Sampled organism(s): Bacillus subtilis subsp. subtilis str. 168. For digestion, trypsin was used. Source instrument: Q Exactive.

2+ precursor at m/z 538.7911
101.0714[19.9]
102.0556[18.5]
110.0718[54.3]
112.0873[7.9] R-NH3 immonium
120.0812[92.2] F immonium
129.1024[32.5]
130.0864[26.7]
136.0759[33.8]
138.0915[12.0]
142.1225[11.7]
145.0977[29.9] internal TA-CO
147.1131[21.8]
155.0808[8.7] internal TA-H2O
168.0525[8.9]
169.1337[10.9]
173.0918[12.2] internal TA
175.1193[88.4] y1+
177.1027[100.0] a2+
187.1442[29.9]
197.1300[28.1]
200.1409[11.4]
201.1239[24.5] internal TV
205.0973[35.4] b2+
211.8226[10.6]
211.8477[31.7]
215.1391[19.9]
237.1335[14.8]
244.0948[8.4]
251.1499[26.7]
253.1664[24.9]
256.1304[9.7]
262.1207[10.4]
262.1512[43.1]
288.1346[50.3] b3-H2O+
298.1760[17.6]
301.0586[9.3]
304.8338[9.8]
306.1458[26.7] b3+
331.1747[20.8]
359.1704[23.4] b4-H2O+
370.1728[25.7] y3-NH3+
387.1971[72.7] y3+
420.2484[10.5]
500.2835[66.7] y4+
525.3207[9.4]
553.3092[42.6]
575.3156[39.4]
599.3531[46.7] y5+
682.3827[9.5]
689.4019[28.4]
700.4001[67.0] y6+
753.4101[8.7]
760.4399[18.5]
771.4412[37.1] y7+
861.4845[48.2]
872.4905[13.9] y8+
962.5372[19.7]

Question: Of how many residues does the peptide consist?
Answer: 10 residues long.

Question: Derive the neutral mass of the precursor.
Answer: Taking the proton mass 1.00728 off the m/z and then multiplying by 2 gives 1075.568 Da.

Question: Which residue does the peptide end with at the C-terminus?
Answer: Residue: arginine (R).

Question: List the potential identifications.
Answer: GFTATVIPN[Deamidated]R
How sure: confident
Other candidates: nothing close

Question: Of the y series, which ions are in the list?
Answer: y1, y3, y4, y5, y6, y7 and y8.

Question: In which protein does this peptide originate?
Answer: DNA-directed RNA polymerase subunit beta (rpoB, P37870), residues 157 to 166.